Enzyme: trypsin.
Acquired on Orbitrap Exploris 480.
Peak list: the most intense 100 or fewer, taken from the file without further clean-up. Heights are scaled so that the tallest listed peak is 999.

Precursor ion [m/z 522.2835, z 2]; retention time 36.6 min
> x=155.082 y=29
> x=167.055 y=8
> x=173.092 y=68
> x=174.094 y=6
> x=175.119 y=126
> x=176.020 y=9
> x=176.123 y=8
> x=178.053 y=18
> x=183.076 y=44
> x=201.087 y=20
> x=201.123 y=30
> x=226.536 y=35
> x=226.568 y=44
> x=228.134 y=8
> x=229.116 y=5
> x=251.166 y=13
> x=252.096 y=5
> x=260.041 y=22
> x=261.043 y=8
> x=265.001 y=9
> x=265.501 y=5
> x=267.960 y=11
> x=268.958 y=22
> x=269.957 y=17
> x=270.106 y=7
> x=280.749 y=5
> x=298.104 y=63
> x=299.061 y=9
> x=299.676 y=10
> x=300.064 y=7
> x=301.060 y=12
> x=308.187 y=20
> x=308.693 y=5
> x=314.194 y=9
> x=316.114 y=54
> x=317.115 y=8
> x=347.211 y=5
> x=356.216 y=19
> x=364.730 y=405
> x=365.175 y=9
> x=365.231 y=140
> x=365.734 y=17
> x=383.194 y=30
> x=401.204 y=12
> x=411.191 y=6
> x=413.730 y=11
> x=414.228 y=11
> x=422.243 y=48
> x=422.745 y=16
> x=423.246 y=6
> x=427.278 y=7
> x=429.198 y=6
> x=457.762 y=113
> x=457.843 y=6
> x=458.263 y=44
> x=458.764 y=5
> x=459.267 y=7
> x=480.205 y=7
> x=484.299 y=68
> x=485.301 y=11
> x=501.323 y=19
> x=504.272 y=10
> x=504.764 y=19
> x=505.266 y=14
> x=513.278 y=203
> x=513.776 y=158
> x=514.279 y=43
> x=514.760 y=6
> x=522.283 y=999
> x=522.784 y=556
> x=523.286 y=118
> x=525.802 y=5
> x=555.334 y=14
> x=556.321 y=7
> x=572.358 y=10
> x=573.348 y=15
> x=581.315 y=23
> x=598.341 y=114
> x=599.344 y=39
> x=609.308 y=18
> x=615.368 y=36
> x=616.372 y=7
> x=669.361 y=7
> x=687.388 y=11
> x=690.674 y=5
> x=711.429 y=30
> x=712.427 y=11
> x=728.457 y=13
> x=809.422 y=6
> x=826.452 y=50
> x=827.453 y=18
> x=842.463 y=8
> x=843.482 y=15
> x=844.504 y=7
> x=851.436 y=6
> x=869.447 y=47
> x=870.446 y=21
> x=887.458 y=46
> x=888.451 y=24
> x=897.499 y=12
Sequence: AEDRANVLR
Certainty: fair, 80%
Competing matches: EADRANVLR [speculative, 15%]
Two adjacent residues could be the other way round.
Measured neutral mass: 1042.552 Da
Identified fragments (best match):
- 173.09: a2
- 174.09: a2 13C
- 175.12: y1
- 176.12: y1 13C
- 183.08: b2-H2O
- 201.09: b2
- 298.10: b3-H2O
- 316.11: b3
- 317.12: b3 13C
- 356.22: y6-NH3++
- 364.73: y6++
- 365.23: y6++ 13C
- 365.73: y6++ 13C2
- 413.73: y7-NH3++
- 414.23: y7-NH3++ 13C
- 422.24: y7++
- 422.75: y7++ 13C
- 423.25: y7++ 13C2
- 513.28: precursor-H2O++
- 513.78: precursor-H2O++ 13C
- 514.28: precursor-H2O++ 13C2
- 522.28: precursor++
- 522.78: precursor++ 13C
- 523.29: precursor++ 13C2
- 711.43: y6-NH3
- 712.43: y6-NH3 13C
- 728.46: y6
- 826.45: y7-NH3
- 827.45: y7-NH3 13C
- 843.48: y7
- 851.44: b8-H2O
- 869.45: b8
- 870.45: b8 13C